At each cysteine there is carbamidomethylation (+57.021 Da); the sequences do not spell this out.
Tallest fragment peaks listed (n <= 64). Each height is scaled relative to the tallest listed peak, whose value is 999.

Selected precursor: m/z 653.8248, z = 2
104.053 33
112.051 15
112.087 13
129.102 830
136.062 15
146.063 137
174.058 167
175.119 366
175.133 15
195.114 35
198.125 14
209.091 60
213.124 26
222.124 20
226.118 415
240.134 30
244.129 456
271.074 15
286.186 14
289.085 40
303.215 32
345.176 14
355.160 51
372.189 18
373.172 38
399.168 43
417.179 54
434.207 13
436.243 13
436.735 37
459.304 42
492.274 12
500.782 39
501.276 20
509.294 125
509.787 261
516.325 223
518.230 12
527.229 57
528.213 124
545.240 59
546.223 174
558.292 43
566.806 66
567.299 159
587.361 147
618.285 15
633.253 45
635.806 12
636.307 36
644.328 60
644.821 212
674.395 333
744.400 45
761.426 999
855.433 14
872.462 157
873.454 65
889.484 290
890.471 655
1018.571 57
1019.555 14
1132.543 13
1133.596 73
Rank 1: [+43.0058]-MDKQSSAGGVKR (90%)
Chemical formula: C51H91N19O19S | Calculated monoisotopic mass: 1305.6459 Da | Precursor mass error: -8.3 ppm | Backbone bonds with an ion: 10 of 11 | Residues whose order the peaks leave open: G9-V10
Peaks accounted for: 175.119 -> y1 +R | 303.215 -> y2 +K | 459.304 -> y4 +GV | 516.325 -> y5 +G | 587.361 -> y6 +A | 674.395 -> y7 +S | 761.426 -> y8 +S | 889.484 -> y9 +Q | 509.294 -> y10^2 +K | 566.806 -> y11^2 +D | 1132.543 -> b11 | 286.186 -> y2-17 | 744.400 -> y8-17 | 872.462 -> y9-17 | 436.243 -> y9-18^2 | 436.735 -> y9-17^2 | 500.782 -> y10-17^2 | 558.292 -> y11-17^2 | 644.821 -> prec-18^2 | 244.129 -> internal-DK | 372.189 -> internal-DKQ | 104.053 -> imm. M | 112.087 -> imm. R-17

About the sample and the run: The origin of the sample is Homo sapiens. The sample: material: ejaculated spermatozoa. The protein sample was treated with trypsin for digestion. The fragments were produced by HCD.